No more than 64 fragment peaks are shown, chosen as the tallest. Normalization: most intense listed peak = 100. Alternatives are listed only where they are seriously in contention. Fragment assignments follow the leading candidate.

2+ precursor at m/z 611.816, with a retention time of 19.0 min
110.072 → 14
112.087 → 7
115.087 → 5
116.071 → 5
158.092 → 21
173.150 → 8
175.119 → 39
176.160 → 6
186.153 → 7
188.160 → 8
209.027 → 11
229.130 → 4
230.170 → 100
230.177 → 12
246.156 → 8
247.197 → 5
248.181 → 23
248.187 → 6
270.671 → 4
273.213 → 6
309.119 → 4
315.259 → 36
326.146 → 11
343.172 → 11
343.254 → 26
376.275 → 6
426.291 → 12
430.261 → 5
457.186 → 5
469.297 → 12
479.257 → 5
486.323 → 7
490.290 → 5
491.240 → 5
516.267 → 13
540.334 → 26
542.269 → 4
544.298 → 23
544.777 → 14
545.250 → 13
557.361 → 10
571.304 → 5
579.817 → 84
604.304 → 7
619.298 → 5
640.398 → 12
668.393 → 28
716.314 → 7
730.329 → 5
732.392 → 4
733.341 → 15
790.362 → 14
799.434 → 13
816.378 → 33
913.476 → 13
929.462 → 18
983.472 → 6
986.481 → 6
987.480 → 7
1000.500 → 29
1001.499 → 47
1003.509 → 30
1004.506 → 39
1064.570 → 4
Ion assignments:
* 112.087 = imm(R-NH3)
* 158.092 = y(1)-NH3+
* 175.119 = y(1)+
* 229.130 = y(2)-NH3+
* 230.170 = cleaved tag
* 246.156 = y(2)+
* 315.259 = a(1)+
* 343.172 = y(3)-NH3+
* 343.254 = b(1)+
* 426.291 = b(2)-CH4SO+
* 490.290 = b(2)+
* 491.240 = y(4)+
* 540.334 = b(3)-CH4SO+
* 579.817 = p-CH4SO++
* 619.298 = y(5)+
* 668.393 = b(4)-CH4SO+
* 716.314 = y(6)-NH3+
* 732.392 = b(4)+
* 733.341 = y(6)+
* 799.434 = b(5)-CH4SO+
* 816.378 = y(7)-CH4SO+
* 913.476 = b(6)-CH4SO+
Possible sequences:
1. (+229.16)-LM(+15.99)NQMNAR | near certain
PTMs: a TMT 6/10/11-plex tag on the N-terminus and oxidation on M2; Molecular formula: C46[13C]4H88N15[15N]O15S2; Theoretical neutral mass: 1221.6161 Da; Intensity explained: 51%; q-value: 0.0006; Organism: Homo sapiens

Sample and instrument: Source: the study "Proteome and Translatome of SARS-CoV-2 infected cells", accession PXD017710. Organism(s): Homo sapiens. Sample details: run type: fraction series; material: cells; fraction: 6. Digestion enzyme: trypsin. Instrument = Q Exactive HF; fragmentation = HCD.